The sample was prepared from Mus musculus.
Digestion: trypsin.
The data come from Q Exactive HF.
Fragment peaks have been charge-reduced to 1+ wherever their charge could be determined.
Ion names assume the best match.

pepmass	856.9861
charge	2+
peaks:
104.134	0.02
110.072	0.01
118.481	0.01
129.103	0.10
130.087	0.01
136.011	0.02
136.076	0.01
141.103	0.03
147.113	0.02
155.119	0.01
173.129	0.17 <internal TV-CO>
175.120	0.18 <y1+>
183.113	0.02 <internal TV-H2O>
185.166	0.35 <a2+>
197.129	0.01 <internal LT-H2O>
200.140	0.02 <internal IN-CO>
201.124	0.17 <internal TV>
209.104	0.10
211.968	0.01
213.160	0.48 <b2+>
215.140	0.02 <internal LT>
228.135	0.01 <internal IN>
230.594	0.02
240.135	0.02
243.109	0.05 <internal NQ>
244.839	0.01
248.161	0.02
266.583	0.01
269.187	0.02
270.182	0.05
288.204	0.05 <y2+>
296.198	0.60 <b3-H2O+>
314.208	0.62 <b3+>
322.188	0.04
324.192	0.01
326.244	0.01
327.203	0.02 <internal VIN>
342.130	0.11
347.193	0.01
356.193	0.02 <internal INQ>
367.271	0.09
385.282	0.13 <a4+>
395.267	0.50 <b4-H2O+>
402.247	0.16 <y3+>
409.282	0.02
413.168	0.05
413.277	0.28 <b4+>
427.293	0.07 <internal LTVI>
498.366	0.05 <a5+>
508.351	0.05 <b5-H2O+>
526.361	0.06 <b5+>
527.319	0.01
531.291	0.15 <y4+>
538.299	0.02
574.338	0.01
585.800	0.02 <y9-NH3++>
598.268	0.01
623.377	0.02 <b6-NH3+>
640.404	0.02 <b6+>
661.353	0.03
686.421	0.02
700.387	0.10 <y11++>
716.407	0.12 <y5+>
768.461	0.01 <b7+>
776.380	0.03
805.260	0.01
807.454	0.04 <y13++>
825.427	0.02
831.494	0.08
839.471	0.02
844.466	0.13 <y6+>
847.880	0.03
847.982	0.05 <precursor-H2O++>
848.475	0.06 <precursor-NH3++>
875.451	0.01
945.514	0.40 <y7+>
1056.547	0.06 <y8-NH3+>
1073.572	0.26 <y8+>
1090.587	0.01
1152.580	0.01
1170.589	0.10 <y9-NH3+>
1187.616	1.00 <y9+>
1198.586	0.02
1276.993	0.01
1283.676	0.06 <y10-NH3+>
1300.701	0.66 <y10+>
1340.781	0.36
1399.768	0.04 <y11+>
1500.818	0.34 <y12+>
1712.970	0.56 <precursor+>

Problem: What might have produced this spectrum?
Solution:
1. VLTVINQTQK[+57.0215]ENLR (confidence 0.90)

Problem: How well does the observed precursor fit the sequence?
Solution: Theoretical m/z = 856.9863, thus error = -0.3 ppm.

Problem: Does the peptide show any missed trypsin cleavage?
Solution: None present.